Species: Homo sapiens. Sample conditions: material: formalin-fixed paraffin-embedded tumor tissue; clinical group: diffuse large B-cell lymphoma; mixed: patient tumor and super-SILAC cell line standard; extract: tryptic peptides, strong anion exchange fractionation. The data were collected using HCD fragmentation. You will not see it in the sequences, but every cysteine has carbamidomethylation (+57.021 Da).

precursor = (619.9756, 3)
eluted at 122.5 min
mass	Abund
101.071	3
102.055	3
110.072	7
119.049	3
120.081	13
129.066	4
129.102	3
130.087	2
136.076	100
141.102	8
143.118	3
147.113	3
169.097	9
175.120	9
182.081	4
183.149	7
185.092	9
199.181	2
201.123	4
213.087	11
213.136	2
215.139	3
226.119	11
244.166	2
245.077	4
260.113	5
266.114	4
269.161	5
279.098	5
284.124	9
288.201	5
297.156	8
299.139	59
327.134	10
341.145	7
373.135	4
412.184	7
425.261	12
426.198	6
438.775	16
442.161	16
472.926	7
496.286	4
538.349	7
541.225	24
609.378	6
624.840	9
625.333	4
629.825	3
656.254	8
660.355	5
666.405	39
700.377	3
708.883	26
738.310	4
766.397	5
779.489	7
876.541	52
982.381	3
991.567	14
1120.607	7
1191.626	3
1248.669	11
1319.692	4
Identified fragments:
* 175.12 = y1
* 288.20 = y2
* 425.26 = y3
* 213.14 = y3++
* 538.35 = y4
* 609.38 = y5
* 666.41 = y6
* 779.49 = y7
* 876.54 = y8
* 438.78 = y8++
* 991.57 = y9
* 496.29 = y9++
* 1120.61 = y10
* 1248.67 = y12
* 624.84 = y12++
* 1319.69 = y13
* 660.36 = y13++
* 708.88 = y14++
* 472.93 = y14+++
* 766.40 = y15++
* 327.13 = b2
* 442.16 = b3
* 738.31 = b7
* 982.38 = b9
* 700.38 = y14-NH3++
* 299.14 = a2
* 101.07 = internal AG-CO
* 129.07 = internal AG
* 141.10 = internal PA-CO
* 169.10 = internal PA
* 185.09 = internal DP-CO
* 213.09 = internal DP
* 226.12 = internal PAG
* 245.08 = internal ED
* 279.10 = internal YD
* 284.12 = internal DPA
* 297.16 = internal PAGA
* 341.15 = internal DPAG
* 373.14 = internal GAED
* 426.20 = internal PAGAE
* 541.23 = internal PAGAED
* 102.06 = Imm-E
* 110.07 = Imm-H
* 136.08 = Imm-Y
Peptide: YYDPAGAEDPLGAIHLR (0.99)
Molecular formula: C84H124N22O26 | Monoisotopic mass: 1856.9057 Da | Protein: Pleckstrin (PLEK, P08567) | Observed mass: 1856.905 Da